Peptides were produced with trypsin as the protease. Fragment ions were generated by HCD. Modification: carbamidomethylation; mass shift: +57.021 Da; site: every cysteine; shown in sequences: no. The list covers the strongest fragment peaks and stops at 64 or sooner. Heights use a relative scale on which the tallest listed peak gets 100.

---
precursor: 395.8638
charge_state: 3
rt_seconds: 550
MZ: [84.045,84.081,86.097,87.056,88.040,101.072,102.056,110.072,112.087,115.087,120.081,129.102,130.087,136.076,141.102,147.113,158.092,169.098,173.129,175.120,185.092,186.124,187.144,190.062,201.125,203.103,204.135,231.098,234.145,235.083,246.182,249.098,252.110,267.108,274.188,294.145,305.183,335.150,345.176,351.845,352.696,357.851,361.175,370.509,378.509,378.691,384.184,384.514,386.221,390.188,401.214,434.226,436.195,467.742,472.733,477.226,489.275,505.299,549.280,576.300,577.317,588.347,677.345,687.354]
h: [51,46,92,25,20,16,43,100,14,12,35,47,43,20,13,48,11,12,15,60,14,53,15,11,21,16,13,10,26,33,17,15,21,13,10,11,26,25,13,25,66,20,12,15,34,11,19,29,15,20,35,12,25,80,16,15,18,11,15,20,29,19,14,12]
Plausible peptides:
#1 NHTEFRPER (strong)
Modified residues: none
Molecular formula: C50H76N18O16
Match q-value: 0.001
Observed mass: 1184.570 Da
Residues the ladder does not order: T3-E4, F5-R6, P7-E8
Fragment annotation: 175.120 [y(1)] | 401.214 [y(3)] | 352.696 [y(5)++] | 467.742 [y(7)++] | 357.851 [y(8)+++] | 252.110 [b(2)] | 158.092 [y(1)-NH3] | 384.184 [y(3)-NH3] | 687.354 [y(5)-NH3] | 235.083 [b(2)-NH3] | 335.150 [b(3)-H2O] | 87.056 [a(1)] | 390.188 [prec-NH3+++] | 84.045 [E-H2O immonium] | 102.056 [E immonium] | 110.072 [H immonium] | 112.087 [R-NH3 immonium] | 120.081 [F immonium]